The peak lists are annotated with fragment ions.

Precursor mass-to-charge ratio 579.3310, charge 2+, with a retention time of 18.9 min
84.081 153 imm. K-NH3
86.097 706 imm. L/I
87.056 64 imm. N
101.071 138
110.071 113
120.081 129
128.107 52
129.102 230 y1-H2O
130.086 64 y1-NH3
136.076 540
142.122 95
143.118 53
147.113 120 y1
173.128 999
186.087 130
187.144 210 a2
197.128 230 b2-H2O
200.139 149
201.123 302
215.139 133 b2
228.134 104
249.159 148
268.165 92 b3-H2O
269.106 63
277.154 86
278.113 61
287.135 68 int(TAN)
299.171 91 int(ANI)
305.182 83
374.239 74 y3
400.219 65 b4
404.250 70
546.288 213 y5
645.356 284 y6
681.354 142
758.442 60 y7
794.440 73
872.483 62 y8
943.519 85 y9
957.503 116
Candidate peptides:
1) LTANIVGDNLK (99%)
Calculated monoisotopic mass: 1156.6452 Da | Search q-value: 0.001 | Observed mass: 1156.647 Da | Residues the ladder does not order: L1-T2, G7-D8, N9-L10

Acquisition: Protease: trypsin. Precursors were fragmented using HCD; instrument: Q Exactive.